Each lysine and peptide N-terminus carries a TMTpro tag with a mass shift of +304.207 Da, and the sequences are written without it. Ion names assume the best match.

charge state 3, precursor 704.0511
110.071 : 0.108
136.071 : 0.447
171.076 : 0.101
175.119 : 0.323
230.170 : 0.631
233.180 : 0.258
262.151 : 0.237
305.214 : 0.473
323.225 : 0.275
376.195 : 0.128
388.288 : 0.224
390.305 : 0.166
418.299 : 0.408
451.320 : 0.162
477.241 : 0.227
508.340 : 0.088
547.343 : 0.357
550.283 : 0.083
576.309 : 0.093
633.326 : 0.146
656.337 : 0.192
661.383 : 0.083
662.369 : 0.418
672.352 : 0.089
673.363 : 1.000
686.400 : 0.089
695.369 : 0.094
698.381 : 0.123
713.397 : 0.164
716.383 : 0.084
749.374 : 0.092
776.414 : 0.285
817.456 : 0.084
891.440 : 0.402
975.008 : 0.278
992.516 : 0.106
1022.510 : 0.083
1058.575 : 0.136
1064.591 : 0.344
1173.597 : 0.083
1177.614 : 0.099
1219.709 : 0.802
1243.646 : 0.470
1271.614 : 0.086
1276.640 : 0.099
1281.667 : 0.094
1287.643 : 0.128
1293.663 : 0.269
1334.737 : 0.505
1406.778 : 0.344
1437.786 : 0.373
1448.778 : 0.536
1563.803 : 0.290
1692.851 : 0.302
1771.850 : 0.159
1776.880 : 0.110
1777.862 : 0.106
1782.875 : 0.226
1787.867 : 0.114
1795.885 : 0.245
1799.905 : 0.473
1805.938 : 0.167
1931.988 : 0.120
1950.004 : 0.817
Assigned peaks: y1 175.119 | y2 262.151 | cleaved tag 305.214 | y3 376.195 | a1 390.305 | b1 418.299 | y4 477.241 | b2 547.343 | y5 576.309 | y6-NH3 656.337 | b3 662.369 | y6 673.363 | p-NH3+++ 698.381 | y10-NH3++ 716.383 | b4 776.414 | b9++ 817.456 | b5 891.440 | y8 1219.709 | y9 1334.737 | b7 1437.786 | y10 1448.778 | y11 1563.803 | y12 1692.851
Proposed peptide: LEN[+0.9840]NDNKPVTNSR
Probability: 0.90
Lower-ranked matches: LENN[+0.9840]DNKPVTNSR 0.10
The peaks do not settle the modification site.
Monoisotopic mass: 2109.1311 Da
Intensity explained: 48%
Bond coverage: 11 of 12
Order not fixed by the main ion series: N6-K7

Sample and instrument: The sample analysed here came from Mus musculus. Sample details: strain: C57BL/6J; genotype: wild type; mixed in run: ages 6, 15, 24 and 30 months. Digestion was done with trypsin. Instrument for these spectra: Orbitrap Fusion Lumos.